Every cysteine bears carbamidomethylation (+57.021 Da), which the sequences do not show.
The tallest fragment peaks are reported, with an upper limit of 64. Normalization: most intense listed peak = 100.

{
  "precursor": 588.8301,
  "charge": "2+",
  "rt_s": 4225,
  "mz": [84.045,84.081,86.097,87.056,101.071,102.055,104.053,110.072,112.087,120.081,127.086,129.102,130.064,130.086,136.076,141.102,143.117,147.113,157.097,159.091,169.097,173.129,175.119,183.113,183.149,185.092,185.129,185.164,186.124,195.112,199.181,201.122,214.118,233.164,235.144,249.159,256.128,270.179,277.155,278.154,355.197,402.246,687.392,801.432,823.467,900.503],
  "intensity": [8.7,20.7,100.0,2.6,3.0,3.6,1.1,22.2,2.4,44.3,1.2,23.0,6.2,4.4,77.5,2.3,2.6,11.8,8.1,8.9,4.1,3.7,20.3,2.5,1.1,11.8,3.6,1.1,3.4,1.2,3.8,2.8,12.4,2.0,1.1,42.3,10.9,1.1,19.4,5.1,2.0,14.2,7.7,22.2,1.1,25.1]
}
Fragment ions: 175.12 (y1+), 402.25 (y4+), 687.39 (y6+), 801.43 (y7+), 900.50 (y8+), 277.16 (b2+), 249.16 (a2+), 186.12 (VN-CO internal), 214.12 (VN internal), 86.10 (imm(L/I)), 87.06 (imm(N)), 112.09 (imm(R-NH3)), 136.08 (imm(Y)), 159.09 (imm(W))
Best match: LYVNVWGIGR (99%)
Modified residues: none
Molecular formula: C56H85N15O13
Monoisotopic mass: 1175.6451 Da
Matched intensity: 62%
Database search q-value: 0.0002
Observed mass: 1175.646 Da

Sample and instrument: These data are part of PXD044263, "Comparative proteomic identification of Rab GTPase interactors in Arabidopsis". Origin (species): Arabidopsis thaliana. Proteins were cut into peptides with trypsin. Data were collected on Q Exactive.